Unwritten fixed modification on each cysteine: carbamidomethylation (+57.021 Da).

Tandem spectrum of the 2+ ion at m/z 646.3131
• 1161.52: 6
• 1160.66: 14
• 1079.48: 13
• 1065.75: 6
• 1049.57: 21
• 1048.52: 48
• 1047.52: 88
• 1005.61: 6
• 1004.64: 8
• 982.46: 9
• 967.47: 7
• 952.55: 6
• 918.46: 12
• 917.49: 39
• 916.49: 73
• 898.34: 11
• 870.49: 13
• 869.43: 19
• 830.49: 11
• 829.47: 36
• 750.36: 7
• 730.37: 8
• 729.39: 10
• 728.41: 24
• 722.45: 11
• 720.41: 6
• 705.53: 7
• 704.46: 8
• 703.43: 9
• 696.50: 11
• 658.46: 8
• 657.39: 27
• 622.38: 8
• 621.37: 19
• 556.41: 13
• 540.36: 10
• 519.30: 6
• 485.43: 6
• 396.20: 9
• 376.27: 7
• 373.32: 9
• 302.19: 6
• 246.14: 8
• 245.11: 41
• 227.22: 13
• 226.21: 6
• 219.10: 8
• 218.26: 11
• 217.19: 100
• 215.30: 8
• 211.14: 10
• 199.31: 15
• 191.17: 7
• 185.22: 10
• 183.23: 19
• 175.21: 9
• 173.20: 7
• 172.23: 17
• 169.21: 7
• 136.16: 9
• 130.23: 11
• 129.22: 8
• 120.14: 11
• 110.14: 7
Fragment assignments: 120.14 [immonium F] | 136.16 [immonium Y] | 175.21 [y1] | 217.19 [a2] | 227.22 [b2-H2O] | 245.11 [b2] | 376.27 [b3] | 485.43 [y3] | 556.41 [y4] | 657.39 [y5] | 658.46 [y5 13C] | 728.41 [y6] | 729.39 [y6 13C] | 829.47 [y7] | 830.49 [y7 13C] | 916.49 [y8] | 917.49 [y8 13C] | 1047.52 [y9] | 1048.52 [y9 13C] | 1160.66 [y10] | 1161.52 [y10 13C]
Interpretation: MLMSTATAFYR 99%
Mods: none | Calculated mass: 1290.6101 Da | Precursor mass error: +1.2 ppm | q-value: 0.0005 | Neutral mass: 1290.612 Da

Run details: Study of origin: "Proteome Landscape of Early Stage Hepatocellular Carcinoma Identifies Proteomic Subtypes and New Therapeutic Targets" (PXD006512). Material from Homo sapiens was analysed. The protease here was trypsin. MS/MS on Orbitrap Fusion, fragmentation by HCD. Fragment tolerance: 0.5 m/z.